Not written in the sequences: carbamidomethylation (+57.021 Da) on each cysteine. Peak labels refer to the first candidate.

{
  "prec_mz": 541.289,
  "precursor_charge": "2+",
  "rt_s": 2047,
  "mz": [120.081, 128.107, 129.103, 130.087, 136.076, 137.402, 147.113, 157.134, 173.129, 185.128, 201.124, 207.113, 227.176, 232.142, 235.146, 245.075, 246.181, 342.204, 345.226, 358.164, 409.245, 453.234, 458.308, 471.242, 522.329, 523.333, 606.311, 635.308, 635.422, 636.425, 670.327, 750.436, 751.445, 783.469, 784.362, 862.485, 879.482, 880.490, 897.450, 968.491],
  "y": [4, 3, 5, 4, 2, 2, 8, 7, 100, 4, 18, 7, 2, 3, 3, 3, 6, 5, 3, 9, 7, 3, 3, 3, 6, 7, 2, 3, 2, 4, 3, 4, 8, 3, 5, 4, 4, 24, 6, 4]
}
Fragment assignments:
120.081	F immonium
129.103	y1-H2O
130.087	y1-NH3
147.113	y1
157.134	a2
185.128	b2
670.327	y5
784.362	y6
897.450	y7
968.491	y8
Possible peptides:
  LALNDNFFK, probability 90%
Elemental formula: C51H76N12O14 | Calculated monoisotopic mass: 1080.5604 Da | Intensity explained: 17% | Bond coverage: 5 of 8 | Cleavage: one end was not made by the enzyme

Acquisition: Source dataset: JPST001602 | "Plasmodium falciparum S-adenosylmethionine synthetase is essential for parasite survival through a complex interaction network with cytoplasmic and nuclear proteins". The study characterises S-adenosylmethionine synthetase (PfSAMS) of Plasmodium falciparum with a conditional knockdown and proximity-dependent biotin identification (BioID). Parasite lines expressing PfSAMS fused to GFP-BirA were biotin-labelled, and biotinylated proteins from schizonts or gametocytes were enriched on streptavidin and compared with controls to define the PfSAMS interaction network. Sample conditions: organism: Plasmodium falciparum; strain: NF54; extract: streptavidin pull-down of biotinylated proteins; method: nanoLC-MS/MS Orbitrap Exploris 480 DDA positive mode. Protease: trypsin. Precursors were fragmented using HCD.